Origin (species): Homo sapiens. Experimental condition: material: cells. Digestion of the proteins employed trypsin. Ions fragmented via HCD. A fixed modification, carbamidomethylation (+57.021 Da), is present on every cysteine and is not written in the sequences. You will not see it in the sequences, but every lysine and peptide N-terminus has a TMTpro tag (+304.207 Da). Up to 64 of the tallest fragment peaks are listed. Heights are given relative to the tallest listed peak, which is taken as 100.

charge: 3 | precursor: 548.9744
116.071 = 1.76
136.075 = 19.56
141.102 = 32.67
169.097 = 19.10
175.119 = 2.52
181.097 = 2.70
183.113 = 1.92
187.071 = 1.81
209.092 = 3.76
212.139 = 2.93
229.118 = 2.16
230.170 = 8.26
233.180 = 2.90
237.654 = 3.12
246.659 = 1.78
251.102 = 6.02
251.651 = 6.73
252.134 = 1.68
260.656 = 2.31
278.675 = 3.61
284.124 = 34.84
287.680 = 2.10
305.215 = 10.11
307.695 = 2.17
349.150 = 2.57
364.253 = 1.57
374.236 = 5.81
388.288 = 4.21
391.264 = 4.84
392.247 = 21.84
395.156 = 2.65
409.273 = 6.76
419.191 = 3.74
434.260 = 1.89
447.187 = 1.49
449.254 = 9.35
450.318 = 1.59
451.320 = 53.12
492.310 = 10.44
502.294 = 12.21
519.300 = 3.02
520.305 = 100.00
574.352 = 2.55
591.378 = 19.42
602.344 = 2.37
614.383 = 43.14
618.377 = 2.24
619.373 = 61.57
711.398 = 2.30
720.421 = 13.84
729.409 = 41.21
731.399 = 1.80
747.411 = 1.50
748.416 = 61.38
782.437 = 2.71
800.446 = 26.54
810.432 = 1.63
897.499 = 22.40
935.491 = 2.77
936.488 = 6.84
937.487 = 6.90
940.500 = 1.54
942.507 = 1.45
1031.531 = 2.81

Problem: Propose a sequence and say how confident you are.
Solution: {"SQVEPADYK": "99%"}

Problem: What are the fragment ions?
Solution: {"b2": 520.305, "b3": 619.373, "b4": 748.416, "y1": 451.320, "y2": 614.383, "y3": 729.409, "internal PAD": 284.124, "internal PA-CO": 141.102, "y4": 800.446, "y5": 897.499, "b1": 392.247, "Imm-Y": 136.075, "a3": 591.378, "internal PA": 169.097, "a4": 720.421, "b2-H2O": 502.294, "a2": 492.310, "tag ion": 305.215, "y5(2+)": 449.254, "b7": 1031.531, "y4-H2O": 782.437, "b3-NH3": 602.344, "y3-H2O": 711.398, "y2(2+)": 307.695, "internal VE": 229.118, "internal AD": 187.071, "a1": 364.253, "internal PADY": 447.187}